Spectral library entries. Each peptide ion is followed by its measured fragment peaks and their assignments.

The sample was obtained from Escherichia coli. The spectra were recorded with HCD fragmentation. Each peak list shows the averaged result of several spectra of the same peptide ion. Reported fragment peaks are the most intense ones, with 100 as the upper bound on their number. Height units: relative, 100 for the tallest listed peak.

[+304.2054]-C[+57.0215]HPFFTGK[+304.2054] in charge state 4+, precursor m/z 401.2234
[
mz=153.110 int=100
mz=110.072 int=77 (H immonium)
mz=409.719 int=64
mz=201.184 int=61
mz=602.304 int=60 (b2)
mz=217.135 int=50
mz=301.655 int=45 (b2^2+)
mz=465.244 int=40 (b1)
mz=219.195 int=28
mz=423.717 int=28 (b4^2+)
mz=287.658 int=25
mz=374.234 int=21
mz=245.130 int=20
mz=574.309 int=20 (a2)
mz=508.341 int=19 (y2)
mz=451.318 int=18 (y1)
mz=130.087 int=17
mz=166.103 int=17
mz=205.192 int=16
mz=203.185 int=15
mz=350.182 int=14 (b3^2+)
mz=160.117 int=11
mz=511.294 int=11
mz=143.101 int=11
mz=145.101 int=11
mz=163.099 int=9
mz=305.212 int=9 (whole tag)
mz=188.153 int=8
mz=129.103 int=8
mz=103.055 int=8
mz=437.250 int=8 (a1)
mz=483.251 int=7
mz=147.109 int=7
mz=175.120 int=7
mz=223.203 int=7
mz=139.087 int=7
mz=141.103 int=7
mz=235.121 int=6
mz=221.195 int=6
mz=187.128 int=6
mz=152.608 int=6
mz=145.111 int=6
mz=163.112 int=5
mz=165.119 int=5
mz=138.611 int=5
mz=149.118 int=5
mz=204.136 int=5
mz=226.163 int=5 (y1^2+)
mz=409.217 int=5
mz=302.654 int=5
mz=169.117 int=4
mz=323.222 int=4
mz=336.184 int=4
mz=290.155 int=4
mz=186.152 int=4
mz=141.094 int=4
mz=538.770 int=4 (b6-H2O^2+)
mz=440.279 int=4
mz=256.150 int=4
mz=187.110 int=4
mz=158.082 int=4
mz=392.203 int=3 (internal PFF)
mz=160.089 int=3
mz=301.153 int=3
mz=497.252 int=3 (b5^2+)
mz=601.302 int=3
mz=642.390 int=3
mz=304.230 int=3
mz=186.092 int=3
mz=131.083 int=3
mz=157.098 int=3
mz=467.243 int=3
mz=233.134 int=3
mz=136.077 int=3
mz=298.100 int=3
mz=192.160 int=3
mz=215.123 int=3
mz=130.067 int=3
mz=322.239 int=2
mz=576.304 int=2
mz=100.081 int=2
mz=267.151 int=2
mz=159.077 int=2
mz=386.746 int=2
mz=161.112 int=2
mz=133.044 int=2 (C(cam) immonium)
mz=159.105 int=2
mz=101.072 int=2
mz=249.125 int=2
mz=464.244 int=2
mz=475.243 int=2
mz=190.154 int=2
mz=244.150 int=2
mz=231.115 int=2
mz=101.024 int=2
mz=514.229 int=2
mz=423.222 int=2
mz=162.096 int=2
mz=159.093 int=2
mz=378.186 int=2
]
Estimated confidence: very strong, 99%

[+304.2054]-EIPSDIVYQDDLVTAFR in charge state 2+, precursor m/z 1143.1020
[
mz=434.254 int=100 (b1)
mz=547.339 int=39 (b2)
mz=1738.873 int=32 (y15)
mz=706.429 int=16 (y6)
mz=519.344 int=12 (a2)
mz=821.455 int=12 (y7)
mz=201.184 int=11
mz=175.120 int=11 (y1)
mz=1982.012 int=9
mz=846.451 int=8 (b5)
mz=1439.756 int=8 (y12)
mz=219.194 int=7
mz=1852.961 int=7 (y16 M+1)
mz=406.259 int=7 (a1)
mz=300.120 int=6 (internal PSD)
mz=1981.000 int=6
mz=1851.941 int=6 (y16)
mz=247.112 int=5
mz=1227.600 int=5 (y10)
mz=143.101 int=5
mz=145.101 int=5
mz=147.109 int=5
mz=433.254 int=4
mz=1326.667 int=4 (y11)
mz=305.211 int=4 (whole tag)
mz=149.117 int=4
mz=494.274 int=4 (y4)
mz=1058.601 int=4 (b7)
mz=205.191 int=4
mz=413.204 int=4 (internal IPSD)
mz=145.111 int=3
mz=203.184 int=3
mz=136.076 int=3 (Y immonium)
mz=1064.536 int=3 (y9)
mz=141.103 int=3
mz=139.087 int=3
mz=166.102 int=2
mz=512.273 int=2 (internal PSDIV)
mz=141.094 int=2
mz=716.458 int=2
mz=393.226 int=2 (y3)
mz=385.208 int=2
mz=959.534 int=2 (b6)
mz=1721.845 int=2 (y15-NH3)
mz=305.162 int=2 (y2-NH3)
mz=223.201 int=2
mz=221.195 int=2
mz=1963.991 int=2 (b15)
mz=936.482 int=2 (y8)
mz=110.072 int=2
mz=163.111 int=2
mz=323.222 int=2
mz=1642.809 int=2
mz=404.279 int=2
mz=157.098 int=2 (internal PS-CO)
mz=143.110 int=2
mz=304.227 int=2
mz=2068.003 int=2
mz=161.111 int=2
mz=322.188 int=2 (y2)
mz=193.323 int=2
mz=522.185 int=1 (internal YQDD)
mz=593.343 int=1 (y5)
mz=1962.988 int=1
mz=546.336 int=1
mz=1579.754 int=1 (b11)
mz=133.043 int=1
mz=193.212 int=1
mz=1555.778 int=1
mz=185.092 int=1 (internal PS)
mz=158.093 int=1 (y1-NH3)
mz=259.094 int=1
mz=1134.089 int=1 (precursor-H2O^2+)
mz=451.316 int=1
mz=603.372 int=1
mz=292.130 int=1 (internal YQ)
mz=419.250 int=1
]
Estimated confidence: very strong, 99%

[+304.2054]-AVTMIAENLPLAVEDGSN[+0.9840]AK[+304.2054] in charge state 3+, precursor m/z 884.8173
[
mz=451.317 int=100 (y1)
mz=219.194 int=85
mz=201.184 int=83
mz=522.355 int=80 (y2)
mz=183.150 int=79
mz=211.145 int=75
mz=282.182 int=74 (internal PLA)
mz=707.407 int=74 (b4)
mz=820.493 int=68 (b5)
mz=1134.611 int=66 (b8)
mz=166.102 int=63
mz=259.094 int=60
mz=376.248 int=46 (b1)
mz=136.076 int=45
mz=110.072 int=44
mz=1247.702 int=43 (b9)
mz=891.530 int=42 (b6)
mz=323.221 int=41
mz=305.210 int=40 (whole tag)
mz=624.354 int=39
mz=475.316 int=37 (b2)
mz=205.192 int=37
mz=1020.567 int=36 (b7)
mz=781.438 int=34 (y5)
mz=1025.508 int=33 (y7)
mz=145.100 int=33
mz=102.056 int=33 (E immonium)
mz=143.101 int=32
mz=147.109 int=32
mz=203.185 int=32
mz=576.366 int=31 (b3)
mz=104.054 int=30 (M immonium)
mz=446.270 int=30
mz=221.195 int=29
mz=223.202 int=29
mz=896.460 int=28 (y6)
mz=149.117 int=28
mz=410.751 int=26
mz=159.092 int=25
mz=261.101 int=25
mz=163.099 int=25
mz=201.088 int=24
mz=637.381 int=23 (y3)
mz=139.087 int=22
mz=1405.743 int=22 (y11)
mz=315.132 int=22 (internal AEN)
mz=175.120 int=21
mz=141.094 int=20
mz=249.054 int=19
mz=163.112 int=18
mz=418.295 int=18
mz=145.110 int=18
mz=161.111 int=18
mz=141.103 int=17
mz=226.083 int=16
mz=101.072 int=16
mz=160.089 int=16
mz=886.492 int=16
mz=1124.577 int=15 (y8)
mz=157.098 int=15
mz=244.093 int=15
mz=232.142 int=15
mz=171.114 int=14
mz=625.338 int=13
mz=159.104 int=12
mz=162.095 int=12
mz=1136.606 int=12
mz=255.087 int=12
mz=1249.677 int=12
mz=558.354 int=11 (b3-H2O)
mz=165.118 int=11
mz=724.412 int=11 (y4)
mz=345.202 int=11
mz=1195.602 int=10 (y9)
mz=353.256 int=10
mz=197.130 int=10
mz=185.129 int=10
mz=188.111 int=10
mz=169.134 int=9
mz=143.119 int=9
mz=213.088 int=9
mz=257.093 int=8
mz=129.103 int=8
mz=354.205 int=8
mz=200.141 int=8
mz=158.082 int=7
mz=782.432 int=7 (y5 M+1)
mz=381.251 int=7 (internal PLAV)
mz=703.376 int=7 (y11^2+)
mz=169.097 int=7
mz=187.090 int=7
mz=228.135 int=6
mz=199.108 int=6
mz=199.073 int=6
mz=532.338 int=6
mz=1007.492 int=6 (y7-H2O)
mz=183.114 int=6
mz=201.124 int=6
mz=1106.609 int=6 (a8)
mz=173.094 int=6
]
Estimated confidence: very strong, 99%

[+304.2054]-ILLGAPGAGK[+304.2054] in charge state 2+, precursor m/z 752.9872
[
mz=418.297 int=100 (b1)
mz=733.456 int=70 (y5)
mz=201.185 int=61
mz=531.383 int=45 (b2)
mz=305.212 int=44 (whole tag)
mz=219.195 int=42
mz=145.102 int=33
mz=147.110 int=26
mz=772.528 int=26 (b5)
mz=203.186 int=25
mz=861.514 int=24 (y7)
mz=451.319 int=24 (y1)
mz=205.192 int=23
mz=701.490 int=23 (b4)
mz=139.088 int=22
mz=143.101 int=21
mz=1087.690 int=21 (y9)
mz=149.118 int=21
mz=644.468 int=21 (b3)
mz=166.103 int=20
mz=390.302 int=19 (a1)
mz=1200.782 int=19
mz=223.203 int=18
mz=110.073 int=18
mz=141.094 int=17
mz=163.112 int=16
mz=508.345 int=15 (y2)
mz=974.609 int=15
mz=323.222 int=13
mz=157.098 int=13
mz=145.111 int=13
mz=163.099 int=13
mz=221.197 int=13
mz=141.104 int=12
mz=175.121 int=12
mz=259.095 int=12
mz=143.111 int=11
mz=165.119 int=10
mz=304.231 int=9
mz=161.112 int=9
mz=261.102 int=9
mz=503.386 int=8 (a2)
mz=129.103 int=8
mz=159.105 int=8
mz=515.268 int=7
mz=226.121 int=7 (internal GAP)
mz=804.490 int=7 (y6)
mz=188.112 int=7
mz=636.400 int=7 (y4)
mz=605.324 int=6
mz=975.589 int=6
mz=101.072 int=6
mz=616.472 int=6 (a3)
mz=158.083 int=6
mz=744.533 int=6 (a5)
mz=718.401 int=5
mz=162.096 int=5
mz=136.077 int=5
mz=155.083 int=5
mz=579.379 int=5 (y3)
mz=283.142 int=5 (internal GAPG)
mz=189.107 int=5
mz=429.249 int=5
mz=183.078 int=5
mz=369.162 int=5
mz=160.090 int=5
mz=1286.776 int=4
mz=417.301 int=4
mz=367.231 int=4 (y5^2+)
mz=170.101 int=4
mz=321.204 int=4
mz=133.044 int=3
mz=732.451 int=2
mz=376.249 int=2
mz=404.282 int=2
mz=351.204 int=2
mz=184.098 int=2
mz=420.239 int=2
mz=1097.660 int=2
mz=643.330 int=2
mz=530.384 int=2
mz=976.606 int=2
mz=1199.637 int=2
mz=223.145 int=2
mz=103.089 int=2
mz=397.159 int=2
mz=105.096 int=2
mz=1071.669 int=2
mz=101.088 int=2
mz=127.088 int=2
mz=233.134 int=2
mz=863.510 int=2
mz=255.089 int=2
mz=242.152 int=2 (internal LGA)
mz=158.094 int=2
mz=1363.902 int=2
mz=187.128 int=2
mz=389.294 int=2
mz=286.143 int=2
mz=290.155 int=2
]
Estimated confidence: very strong, 99%